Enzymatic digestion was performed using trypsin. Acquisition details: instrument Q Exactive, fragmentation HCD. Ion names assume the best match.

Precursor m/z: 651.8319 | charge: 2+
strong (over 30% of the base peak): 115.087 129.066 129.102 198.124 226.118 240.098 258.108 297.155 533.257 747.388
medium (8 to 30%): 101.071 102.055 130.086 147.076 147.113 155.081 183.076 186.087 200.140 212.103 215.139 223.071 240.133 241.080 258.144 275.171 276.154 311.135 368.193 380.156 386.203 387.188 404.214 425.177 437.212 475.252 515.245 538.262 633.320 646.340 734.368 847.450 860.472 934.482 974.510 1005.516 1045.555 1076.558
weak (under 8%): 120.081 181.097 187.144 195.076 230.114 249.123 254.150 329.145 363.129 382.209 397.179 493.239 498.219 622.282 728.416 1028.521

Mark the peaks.
147.113	y1 +K
276.154	y2 +E
404.214	y3 +Q
533.257	y4 +E
646.340	y5 +I
747.388	y6 +T
860.472	y7 +I
974.510	y8 +N
1045.555	y9 +A
258.108	b2 +EQ
329.145	b3 +A
129.102	y1-H2O
130.086	y1-NH3
258.144	y2-H2O
386.203	y3-H2O
387.188	y3-NH3
515.245	y4-H2O
1028.521	y9-NH3
240.098	b2-H2O
241.080	b2-NH3
311.135	b3-H2O
425.177	b4-H2O
538.262	b5-H2O
102.055	a1
230.114	a2
186.087	internal AN
187.144	internal IT-CO
215.139	internal IT
101.071	imm Q

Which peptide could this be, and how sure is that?
EQANITIEQEK
Conf.: confident

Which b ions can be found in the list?
b2 and b3.